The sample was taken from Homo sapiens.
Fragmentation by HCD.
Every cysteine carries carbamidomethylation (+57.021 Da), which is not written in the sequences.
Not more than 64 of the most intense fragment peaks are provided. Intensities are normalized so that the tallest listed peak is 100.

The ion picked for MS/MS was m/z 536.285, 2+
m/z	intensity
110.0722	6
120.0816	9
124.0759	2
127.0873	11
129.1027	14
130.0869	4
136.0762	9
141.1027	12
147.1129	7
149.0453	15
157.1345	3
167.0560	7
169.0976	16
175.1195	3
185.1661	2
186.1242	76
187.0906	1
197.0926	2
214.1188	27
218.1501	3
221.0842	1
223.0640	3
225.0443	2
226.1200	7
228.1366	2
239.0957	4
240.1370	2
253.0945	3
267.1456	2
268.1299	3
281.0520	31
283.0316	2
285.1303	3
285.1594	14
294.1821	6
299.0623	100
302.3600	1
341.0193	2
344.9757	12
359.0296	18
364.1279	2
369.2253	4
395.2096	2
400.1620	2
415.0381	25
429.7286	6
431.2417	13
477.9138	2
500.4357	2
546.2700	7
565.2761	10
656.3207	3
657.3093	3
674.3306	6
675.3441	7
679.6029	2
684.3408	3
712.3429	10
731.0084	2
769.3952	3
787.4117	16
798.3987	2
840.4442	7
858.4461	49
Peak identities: 110.07 Imm-H; 120.08 Imm-F; 129.10 y_1-H2O; 130.09 y_1-NH3; 147.11 y_1; 186.12 a_2; 197.09 b_2-NH3; 214.12 b_2; 253.09 int DH; 267.15 b_3-H2O; 268.13 b_3-NH3; 285.16 b_3; 294.18 y_2; 400.16 int DHF; 429.73 y_7++; 431.24 y_3; 546.27 y_4; 656.32 y_5-H2O; 657.31 y_5-NH3; 674.33 y_5; 769.40 y_6-H2O; 787.41 y_6; 840.44 y_7-H2O; 858.45 y_7
First choice: NVALQDHFK - high
PTMs: none
Calculated monoisotopic mass: 1070.5509 Da
Explained intensity: 46%
Bonds covered: 7 of 8
Organism: Homo sapiens
Neutral mass: 1070.555 Da
Order not shown by the fragments: N1-V2